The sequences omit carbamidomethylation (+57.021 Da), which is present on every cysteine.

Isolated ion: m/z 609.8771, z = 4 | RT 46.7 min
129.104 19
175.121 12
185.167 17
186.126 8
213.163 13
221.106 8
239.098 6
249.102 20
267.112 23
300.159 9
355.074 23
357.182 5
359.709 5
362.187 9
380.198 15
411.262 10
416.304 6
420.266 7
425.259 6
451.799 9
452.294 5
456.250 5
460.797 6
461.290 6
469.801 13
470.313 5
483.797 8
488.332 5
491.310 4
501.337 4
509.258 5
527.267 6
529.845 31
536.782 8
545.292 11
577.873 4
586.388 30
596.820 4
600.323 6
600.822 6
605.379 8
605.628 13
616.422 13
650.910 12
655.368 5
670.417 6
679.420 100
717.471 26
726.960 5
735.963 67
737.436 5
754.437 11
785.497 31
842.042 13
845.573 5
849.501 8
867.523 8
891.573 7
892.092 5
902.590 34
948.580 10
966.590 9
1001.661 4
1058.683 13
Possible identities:
1. EHLFKVLVIGELGVGKTSIIKR [99%]
Elemental formula: C113H194N30O29; Precursor mass error: +6.8 ppm; Explained intensity: 79%; Cleavages seen: 18 of 21; Protein match: Ras-related protein Rab-32 (RAB32, Q13637); Residues: 23-44; Organism: Homo sapiens; Residues the ladder does not order: E1-H2, S18-I19, I20-K21
Marked peaks:
y1: 175.121
int(VL-28): 185.167
int(GK): 186.126
int(VL): 213.163
b2-18: 249.102
b2: 267.112
int(IGE): 300.159
int(GELG): 357.182
b3-18: 362.187
b3: 380.198
y3: 416.304
b7-18^2+: 425.259
y8^2+: 451.799
b8^2+: 483.797
int(LFKV): 488.332
y9^2+: 501.337
b4-18: 509.258
b4: 527.267
y10^2+: 529.845
y11-17^2+: 577.873
y11^2+: 586.388
precursor-18^4+: 605.379
precursor-17^4+: 605.628
y5: 616.422
y12^2+: 650.910
b5: 655.368
y13-18^2+: 670.417
y13^2+: 679.420
y6: 717.471
y14-18^2+: 726.960
y14^2+: 735.963
b6: 754.437
y15^2+: 785.497
y16^2+: 842.042
y7: 845.573
b7: 867.523
y17^2+: 891.573
y8: 902.590
b8-18: 948.580
b8: 966.590
y9: 1001.661
y10: 1058.683

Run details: Sample species: Homo sapiens. The proteins underwent trypsin digestion. Fragmentation used: HCD.